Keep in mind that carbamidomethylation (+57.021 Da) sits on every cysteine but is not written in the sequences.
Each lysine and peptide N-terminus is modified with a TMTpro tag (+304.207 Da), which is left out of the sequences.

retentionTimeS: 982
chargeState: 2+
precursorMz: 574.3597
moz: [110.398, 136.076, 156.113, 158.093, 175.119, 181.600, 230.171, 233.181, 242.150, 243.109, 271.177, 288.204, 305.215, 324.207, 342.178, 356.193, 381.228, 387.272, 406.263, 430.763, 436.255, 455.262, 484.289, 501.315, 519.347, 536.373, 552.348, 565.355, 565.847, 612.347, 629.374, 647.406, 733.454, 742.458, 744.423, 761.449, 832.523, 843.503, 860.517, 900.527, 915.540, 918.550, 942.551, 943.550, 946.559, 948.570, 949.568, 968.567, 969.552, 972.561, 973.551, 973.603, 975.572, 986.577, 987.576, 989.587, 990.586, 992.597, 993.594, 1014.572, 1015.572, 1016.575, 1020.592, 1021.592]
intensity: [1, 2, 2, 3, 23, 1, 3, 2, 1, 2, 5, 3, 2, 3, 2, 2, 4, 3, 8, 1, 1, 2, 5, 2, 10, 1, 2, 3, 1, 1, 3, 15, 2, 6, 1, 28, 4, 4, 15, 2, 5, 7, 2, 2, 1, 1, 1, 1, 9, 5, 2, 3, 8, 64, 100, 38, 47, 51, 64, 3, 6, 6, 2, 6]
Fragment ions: y1 = 175.119, y2 = 288.204, y3 = 387.272, y4 = 501.315, y5 = 629.374, y6 = 742.458, b1 = 406.263, b2 = 519.347, b3 = 647.406, b4 = 761.449, b5 = 860.517, b6 = 973.603, y1-NH3 = 158.093, y2-NH3 = 271.177, y4-NH3 = 484.289, y5-NH3 = 612.347, b4-NH3 = 744.423, a4 = 733.454, a5 = 832.523, prec-H2O(2+) = 565.355, prec-NH3(2+) = 565.847, internal-QNV = 342.178, internal-LQN = 356.193, internal-LQNV = 455.262, intact tag = 305.215
Candidate: TLQNVLR
Estimated probability: 99%
Elemental formula: C44[13C]7H91N13[15N]2O14; Monoisotopic mass: 1146.7045 Da; Species: Mus musculus; Neutral mass: 1146.705 Da; Residues whose order the peaks leave open: none

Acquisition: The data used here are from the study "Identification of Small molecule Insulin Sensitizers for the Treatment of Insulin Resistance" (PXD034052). The sample material stems from Mus musculus. Sample conditions: multiplex: pooled TMTpro-16plex channels of mixed experimental conditions. Enzyme: trypsin. The spectra come from Orbitrap Eclipse, and fragmentation was by HCD.